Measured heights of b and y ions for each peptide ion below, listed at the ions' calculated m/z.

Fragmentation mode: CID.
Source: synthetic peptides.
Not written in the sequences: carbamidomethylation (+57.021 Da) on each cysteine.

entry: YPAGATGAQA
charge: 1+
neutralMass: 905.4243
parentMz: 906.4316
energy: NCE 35
peaks:
  - x: 389.182
    int: 10
    ion: "b4+"
  - x: 447.220
    int: 70
    ion: "y5+"
  - x: 460.219
    int: 150
    ion: "b5+"
  - x: 518.257
    int: 30
    ion: "y6+"
  - x: 561.267
    int: 220
    ion: "b6+"
  - x: 575.278
    int: 160
    ion: "y7+"
  - x: 618.288
    int: 130
    ion: "b7+"
  - x: 646.315
    int: 140
    ion: "y8+"
  - x: 689.325
    int: 420
    ion: "b8+"
  - x: 743.368
    int: 190
    ion: "y9+"
  - x: 817.384
    int: 1000
    ion: "b9+"

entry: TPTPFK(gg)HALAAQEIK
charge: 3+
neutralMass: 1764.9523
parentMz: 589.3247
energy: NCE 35
peaks:
  - x: 199.108
    int: 80
    ion: "b2+"
  - x: 260.197
    int: 110
    ion: "y2+"
  - x: 300.155
    int: 40
    ion: "b3+"
  - x: 330.190
    int: 10
    ion: "y6++"
  - x: 386.732
    int: 20
    ion: "y7++"
  - x: 389.239
    int: 50
    ion: "y3+"
  - x: 397.208
    int: 10
    ion: "b4+"
  - x: 422.250
    int: 10
    ion: "y8++"
  - x: 462.240
    int: 80
    ion: "b7++"
  - x: 490.780
    int: 80
    ion: "y9++"
  - x: 497.759
    int: 120
    ion: "b8++"
  - x: 517.298
    int: 660
    ion: "y4+"
  - x: 544.277
    int: 20
    ion: "b5+"
  - x: 554.301
    int: 200
    ion: "b9++"
  - x: 611.849
    int: 30
    ion: "y10++"
  - x: 625.338
    int: 30
    ion: "b11++"
  - x: 659.372
    int: 210
    ion: "y6+"
  - x: 685.383
    int: 80
    ion: "y11++"
  - x: 689.367
    int: 50
    ion: "b12++"
  - x: 733.909
    int: 1000
    ion: "y12++"
  - x: 753.889
    int: 190
    ion: "b13++"
  - x: 772.456
    int: 190
    ion: "y7+"
  - x: 784.433
    int: 260
    ion: "y13++"
  - x: 786.414
    int: 20
    ion: "b6+"
  - x: 810.431
    int: 50
    ion: "b14++"
  - x: 832.960
    int: 40
    ion: "y14++"
  - x: 843.493
    int: 80
    ion: "y8+"
  - x: 923.473
    int: 20
    ion: "b7+"
  - x: 980.552
    int: 30
    ion: "y9+"

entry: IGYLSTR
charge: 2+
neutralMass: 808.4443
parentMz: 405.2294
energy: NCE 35
peaks:
  - x: 171.113
    int: 240
    ion: "b2+"
  - x: 175.119
    int: 40
    ion: "y1+"
  - x: 276.167
    int: 40
    ion: "y2+"
  - x: 320.177
    int: 290
    ion: "y5++"
  - x: 334.176
    int: 140
    ion: "b3+"
  - x: 363.199
    int: 230
    ion: "y3+"
  - x: 447.260
    int: 150
    ion: "b4+"
  - x: 476.283
    int: 210
    ion: "y4+"
  - x: 534.292
    int: 30
    ion: "b5+"
  - x: 639.346
    int: 1000
    ion: "y5+"

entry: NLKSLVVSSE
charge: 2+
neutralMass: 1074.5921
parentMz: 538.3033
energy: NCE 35
peaks:
  - x: 228.134
    int: 30
    ion: "b2+"
  - x: 235.092
    int: 90
    ion: "y2+"
  - x: 322.124
    int: 200
    ion: "y3+"
  - x: 356.229
    int: 20
    ion: "b3+"
  - x: 377.745
    int: 20
    ion: "b7++"
  - x: 421.193
    int: 310
    ion: "y4+"
  - x: 424.740
    int: 20
    ion: "y8++"
  - x: 443.261
    int: 40
    ion: "b4+"
  - x: 464.777
    int: 50
    ion: "b9++"
  - x: 481.282
    int: 40
    ion: "y9++"
  - x: 520.261
    int: 1000
    ion: "y5+"
  - x: 556.345
    int: 80
    ion: "b5+"
  - x: 633.345
    int: 20
    ion: "y6+"
  - x: 655.414
    int: 280
    ion: "b6+"
  - x: 720.377
    int: 50
    ion: "y7+"
  - x: 754.482
    int: 460
    ion: "b7+"
  - x: 841.514
    int: 160
    ion: "b8+"
  - x: 848.472
    int: 110
    ion: "y8+"
  - x: 928.546
    int: 70
    ion: "b9+"

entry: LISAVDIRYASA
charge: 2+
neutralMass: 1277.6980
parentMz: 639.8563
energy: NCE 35
peaks:
  - x: 227.175
    int: 100
    ion: "b2+"
  - x: 248.124
    int: 20
    ion: "y3+"
  - x: 314.207
    int: 40
    ion: "b3+"
  - x: 340.690
    int: 20
    ion: "y6++"
  - x: 385.245
    int: 60
    ion: "b4+"
  - x: 411.187
    int: 70
    ion: "y4+"
  - x: 434.766
    int: 30
    ion: "b8++"
  - x: 447.738
    int: 30
    ion: "y8++"
  - x: 483.256
    int: 30
    ion: "y9++"
  - x: 484.313
    int: 170
    ion: "b5+"
  - x: 516.298
    int: 140
    ion: "b9++"
  - x: 526.772
    int: 130
    ion: "y10++"
  - x: 551.816
    int: 510
    ion: "b10++"
  - x: 567.289
    int: 310
    ion: "y5+"
  - x: 583.314
    int: 100
    ion: "y11++"
  - x: 595.332
    int: 1000
    ion: "b11++"
  - x: 599.340
    int: 150
    ion: "b6+"
  - x: 680.373
    int: 220
    ion: "y6+"
  - x: 712.424
    int: 110
    ion: "b7+"
  - x: 795.400
    int: 520
    ion: "y7+"
  - x: 868.525
    int: 210
    ion: "b8+"
  - x: 894.468
    int: 270
    ion: "y8+"
  - x: 965.505
    int: 100
    ion: "y9+"
  - x: 1031.588
    int: 90
    ion: "b9+"
  - x: 1052.537
    int: 640
    ion: "y10+"
  - x: 1102.625
    int: 530
    ion: "b10+"

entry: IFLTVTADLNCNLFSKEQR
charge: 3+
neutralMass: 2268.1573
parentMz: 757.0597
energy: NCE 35
peaks:
  - x: 261.160
    int: 120
    ion: "b2+"
  - x: 303.178
    int: 20
    ion: "y2+"
  - x: 374.244
    int: 60
    ion: "b3+"
  - x: 475.292
    int: 40
    ion: "b4+"
  - x: 511.275
    int: 20
    ion: "y8++"
  - x: 574.360
    int: 70
    ion: "b5+"
  - x: 647.347
    int: 20
    ion: "y5+"
  - x: 648.312
    int: 60
    ion: "y10++"
  - x: 675.408
    int: 20
    ion: "b6+"
  - x: 704.854
    int: 50
    ion: "y11++"
  - x: 794.416
    int: 20
    ion: "y6+"
  - x: 797.886
    int: 250
    ion: "y13++"
  - x: 848.410
    int: 950
    ion: "y14++"
  - x: 897.944
    int: 390
    ion: "y15++"
  - x: 948.468
    int: 610
    ion: "y16++"
  - x: 1005.010
    int: 1000
    ion: "y17++"
  - x: 1078.544
    int: 90
    ion: "y18++"

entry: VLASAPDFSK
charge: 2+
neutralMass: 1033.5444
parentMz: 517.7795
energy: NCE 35
peaks:
  - x: 213.160
    int: 270
    ion: "b2+"
  - x: 284.197
    int: 80
    ion: "b3+"
  - x: 371.229
    int: 50
    ion: "b4+"
  - x: 381.213
    int: 10
    ion: "y3+"
  - x: 411.703
    int: 40
    ion: "y8++"
  - x: 442.266
    int: 150
    ion: "b5+"
  - x: 468.245
    int: 30
    ion: "y9++"
  - x: 593.293
    int: 290
    ion: "y5+"
  - x: 664.330
    int: 110
    ion: "y6+"
  - x: 751.362
    int: 250
    ion: "y7+"
  - x: 822.399
    int: 1000
    ion: "y8+"
  - x: 935.483
    int: 30
    ion: "y9+"

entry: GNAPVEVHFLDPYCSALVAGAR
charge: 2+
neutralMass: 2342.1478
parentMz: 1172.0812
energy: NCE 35
peaks:
  - x: 374.215
    int: 40
    ion: "y4+"
  - x: 473.283
    int: 40
    ion: "y5+"
  - x: 568.273
    int: 20
    ion: "b6+"
  - x: 586.367
    int: 30
    ion: "y6+"
  - x: 640.309
    int: 20
    ion: "y12++"
  - x: 657.404
    int: 20
    ion: "y7+"
  - x: 667.341
    int: 70
    ion: "b7+"
  - x: 744.436
    int: 50
    ion: "y8+"
  - x: 804.400
    int: 180
    ion: "b8+"
  - x: 838.914
    int: 120
    ion: "y15++"
  - x: 879.401
    int: 20
    ion: "b16++"
  - x: 904.467
    int: 60
    ion: "y9+"
  - x: 935.943
    int: 50
    ion: "b17++"
  - x: 951.468
    int: 240
    ion: "b9+"
  - x: 952.970
    int: 250
    ion: "y17++"
  - x: 985.477
    int: 10
    ion: "b18++"
  - x: 1002.504
    int: 10
    ion: "y18++"
  - x: 1020.996
    int: 10
    ion: "b19++"
  - x: 1049.507
    int: 20
    ion: "b20++"
  - x: 1064.552
    int: 260
    ion: "b10+"
  - x: 1067.530
    int: 40
    ion: "y10+"
  - x: 1085.025
    int: 10
    ion: "b21++"
  - x: 1086.549
    int: 120
    ion: "y20++"
  - x: 1143.570
    int: 20
    ion: "y21++"
  - x: 1164.583
    int: 1000
    ion: "y11+"
  - x: 1179.579
    int: 120
    ion: "b11+"
  - x: 1279.610
    int: 330
    ion: "y12+"
  - x: 1392.694
    int: 270
    ion: "y13+"
  - x: 1439.695
    int: 10
    ion: "b13+"
  - x: 1539.762
    int: 220
    ion: "y14+"
  - x: 1599.726
    int: 20
    ion: "b14+"
  - x: 1676.821
    int: 220
    ion: "y15+"
  - x: 1775.890
    int: 40
    ion: "y16+"

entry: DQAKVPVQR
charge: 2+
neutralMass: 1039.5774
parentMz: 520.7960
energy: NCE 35
peaks:
  - x: 175.119
    int: 20
    ion: "y1+"
  - x: 244.093
    int: 210
    ion: "b2+"
  - x: 299.687
    int: 30
    ion: "y5++"
  - x: 303.178
    int: 20
    ion: "y2+"
  - x: 315.130
    int: 160
    ion: "b3+"
  - x: 363.735
    int: 40
    ion: "y6++"
  - x: 369.711
    int: 10
    ion: "b7++"
  - x: 399.253
    int: 110
    ion: "y7++"
  - x: 402.246
    int: 20
    ion: "y3+"
  - x: 433.740
    int: 10
    ion: "b8++"
  - x: 443.225
    int: 90
    ion: "b4+"
  - x: 463.283
    int: 210
    ion: "y8++"
  - x: 499.299
    int: 1000
    ion: "y4+"
  - x: 542.293
    int: 260
    ion: "b5+"
  - x: 598.367
    int: 520
    ion: "y5+"
  - x: 639.346
    int: 10
    ion: "b6+"
  - x: 726.462
    int: 240
    ion: "y6+"
  - x: 738.414
    int: 10
    ion: "b7+"
  - x: 797.499
    int: 180
    ion: "y7+"
  - x: 866.473
    int: 20
    ion: "b8+"

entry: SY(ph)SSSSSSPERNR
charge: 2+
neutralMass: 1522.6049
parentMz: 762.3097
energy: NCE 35
peaks:
  - x: 289.162
    int: 130
    ion: "y2+"
  - x: 331.069
    int: 190
    ion: "b2+"
  - x: 418.101
    int: 230
    ion: "b3+"
  - x: 423.215
    int: 40
    ion: "y7++"
  - x: 445.263
    int: 350
    ion: "y3+"
  - x: 466.731
    int: 470
    ion: "y8++"
  - x: 505.133
    int: 110
    ion: "b4+"
  - x: 510.247
    int: 490
    ion: "y9++"
  - x: 553.763
    int: 350
    ion: "y10++"
  - x: 574.306
    int: 100
    ion: "y4+"
  - x: 592.165
    int: 50
    ion: "b5+"
  - x: 597.279
    int: 1000
    ion: "y11++"
  - x: 618.232
    int: 50
    ion: "b11++"
  - x: 671.358
    int: 810
    ion: "y5+"
  - x: 675.254
    int: 250
    ion: "b12++"
  - x: 679.197
    int: 80
    ion: "b6+"
  - x: 718.794
    int: 450
    ion: "y12++"
  - x: 758.390
    int: 10
    ion: "y6+"
  - x: 766.229
    int: 20
    ion: "b7+"
  - x: 845.422
    int: 170
    ion: "y7+"
  - x: 932.454
    int: 110
    ion: "y8+"
  - x: 1019.486
    int: 30
    ion: "y9+"
  - x: 1079.356
    int: 80
    ion: "b10+"
  - x: 1193.551
    int: 10
    ion: "y11+"
  - x: 1235.458
    int: 130
    ion: "b11+"
  - x: 1349.500
    int: 250
    ion: "b12+"

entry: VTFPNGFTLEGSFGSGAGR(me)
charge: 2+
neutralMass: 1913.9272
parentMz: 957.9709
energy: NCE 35
peaks:
  - x: 374.215
    int: 20
    ion: "y4+"
  - x: 405.199
    int: 10
    ion: "y9++"
  - x: 461.247
    int: 20
    ion: "y5+"
  - x: 469.720
    int: 10
    ion: "y10++"
  - x: 518.268
    int: 70
    ion: "y6+"
  - x: 526.262
    int: 30
    ion: "y11++"
  - x: 559.287
    int: 20
    ion: "b5+"
  - x: 576.786
    int: 10
    ion: "y12++"
  - x: 616.309
    int: 10
    ion: "b6+"
  - x: 650.320
    int: 20
    ion: "y13++"
  - x: 665.337
    int: 70
    ion: "y7+"
  - x: 678.831
    int: 40
    ion: "y14++"
  - x: 735.852
    int: 20
    ion: "y15++"
  - x: 752.369
    int: 50
    ion: "y8+"
  - x: 763.377
    int: 110
    ion: "b7+"
  - x: 784.379
    int: 1000
    ion: "y16++"
  - x: 809.390
    int: 240
    ion: "y9+"
  - x: 857.913
    int: 580
    ion: "y17++"
  - x: 864.425
    int: 50
    ion: "b8+"
  - x: 908.437
    int: 50
    ion: "y18++"
  - x: 938.433
    int: 190
    ion: "y10+"
  - x: 977.509
    int: 30
    ion: "b9+"
  - x: 1051.517
    int: 110
    ion: "y11+"
  - x: 1106.552
    int: 40
    ion: "b10+"
  - x: 1152.564
    int: 230
    ion: "y12+"
  - x: 1163.573
    int: 20
    ion: "b11+"
  - x: 1250.605
    int: 30
    ion: "b12+"
  - x: 1299.633
    int: 80
    ion: "y13+"
  - x: 1356.654
    int: 90
    ion: "y14+"
  - x: 1397.674
    int: 10
    ion: "b13+"
  - x: 1470.697
    int: 30
    ion: "y15+"
  - x: 1567.750
    int: 90
    ion: "y16+"
  - x: 1669.786
    int: 20
    ion: "b17+"
  - x: 1726.807
    int: 10
    ion: "b18+"

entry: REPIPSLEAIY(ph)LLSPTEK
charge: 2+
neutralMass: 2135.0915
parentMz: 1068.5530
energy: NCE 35
peaks:
  - x: 377.203
    int: 50
    ion: "y3+"
  - x: 383.204
    int: 30
    ion: "b3+"
  - x: 474.256
    int: 700
    ion: "y4+"
  - x: 496.288
    int: 880
    ion: "b4+"
  - x: 497.272
    int: 190
    ion: "b9++"
  - x: 553.814
    int: 60
    ion: "b10++"
  - x: 561.288
    int: 500
    ion: "y5+"
  - x: 572.289
    int: 30
    ion: "y9++"
  - x: 593.341
    int: 60
    ion: "b5+"
  - x: 672.328
    int: 40
    ion: "y11++"
  - x: 674.372
    int: 180
    ion: "y6+"
  - x: 675.329
    int: 220
    ion: "b11++"
  - x: 680.373
    int: 90
    ion: "b6+"
  - x: 728.870
    int: 40
    ion: "y12++"
  - x: 731.871
    int: 90
    ion: "b12++"
  - x: 772.386
    int: 30
    ion: "y13++"
  - x: 787.456
    int: 250
    ion: "y7+"
  - x: 788.413
    int: 120
    ion: "b13++"
  - x: 793.457
    int: 230
    ion: "b7+"
  - x: 820.913
    int: 40
    ion: "y14++"
  - x: 831.929
    int: 90
    ion: "b14++"
  - x: 877.455
    int: 20
    ion: "y15++"
  - x: 880.455
    int: 80
    ion: "b15++"
  - x: 922.499
    int: 700
    ion: "b8+"
  - x: 925.981
    int: 60
    ion: "y16++"
  - x: 930.979
    int: 30
    ion: "b16++"
  - x: 990.503
    int: 30
    ion: "y17++"
  - x: 993.536
    int: 340
    ion: "b9+"
  - x: 995.500
    int: 280
    ion: "b17++"
  - x: 1030.486
    int: 450
    ion: "y8+"
  - x: 1106.620
    int: 500
    ion: "b10+"
  - x: 1143.570
    int: 200
    ion: "y9+"
  - x: 1214.607
    int: 480
    ion: "y10+"
  - x: 1343.649
    int: 170
    ion: "y11+"
  - x: 1349.650
    int: 270
    ion: "b11+"
  - x: 1456.734
    int: 140
    ion: "y12+"
  - x: 1462.734
    int: 420
    ion: "b12+"
  - x: 1543.766
    int: 60
    ion: "y13+"
  - x: 1575.818
    int: 990
    ion: "b13+"
  - x: 1640.818
    int: 1000
    ion: "y14+"
  - x: 1662.850
    int: 330
    ion: "b14+"
  - x: 1753.902
    int: 50
    ion: "y15+"
  - x: 1759.903
    int: 20
    ion: "b15+"
  - x: 1850.955
    int: 280
    ion: "y16+"
  - x: 1860.951
    int: 10
    ion: "b16+"
  - x: 1989.993
    int: 50
    ion: "b17+"

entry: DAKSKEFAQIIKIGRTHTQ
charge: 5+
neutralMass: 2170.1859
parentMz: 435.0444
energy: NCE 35
peaks:
  - x: 147.076
    int: 31
    ion: "y1+"
  - x: 187.071
    int: 62
    ion: "b2+"
  - x: 201.603
    int: 31
    ion: "b4++"
  - x: 248.124
    int: 47
    ion: "y2+"
  - x: 265.650
    int: 31
    ion: "b5++"
  - x: 314.182
    int: 16
    ion: "y8+++"
  - x: 315.166
    int: 31
    ion: "b3+"
  - x: 321.670
    int: 78
    ion: "y5++"
  - x: 330.172
    int: 94
    ion: "b6++"
  - x: 335.838
    int: 16
    ion: "b9+++"
  - x: 350.180
    int: 16
    ion: "y6++"
  - x: 351.877
    int: 16
    ion: "y9+++"
  - x: 385.183
    int: 31
    ion: "y3+"
  - x: 389.572
    int: 141
    ion: "y10+++"
  - x: 402.198
    int: 562
    ion: "b4+"
  - x: 403.706
    int: 297
    ion: "b7++"
  - x: 406.722
    int: 188
    ion: "y7++"
  - x: 411.228
    int: 47
    ion: "b11+++"
  - x: 439.224
    int: 31
    ion: "b8++"
  - x: 453.926
    int: 62
    ion: "b12+++"
  - x: 455.937
    int: 94
    ion: "y12+++"
  - x: 470.770
    int: 359
    ion: "y8++"
  - x: 486.231
    int: 125
    ion: "y4+"
  - x: 491.621
    int: 219
    ion: "b13+++"
  - x: 503.254
    int: 1000
    ion: "b9++"
  - x: 504.960
    int: 250
    ion: "y13+++"
  - x: 510.628
    int: 281
    ion: "b14+++"
  - x: 527.312
    int: 109
    ion: "y9++"
  - x: 530.293
    int: 297
    ion: "b5+"
  - x: 547.974
    int: 62
    ion: "y14+++"
  - x: 559.796
    int: 109
    ion: "b10++"
  - x: 583.854
    int: 47
    ion: "y10++"
  - x: 616.338
    int: 31
    ion: "b11++"
  - x: 619.683
    int: 16
    ion: "y16+++"
  - x: 642.332
    int: 78
    ion: "y5+"
  - x: 647.883
    int: 47
    ion: "y11++"
  - x: 675.713
    int: 31
    ion: "b18+++"
  - x: 680.385
    int: 31
    ion: "b12++"
  - x: 683.402
    int: 31
    ion: "y12++"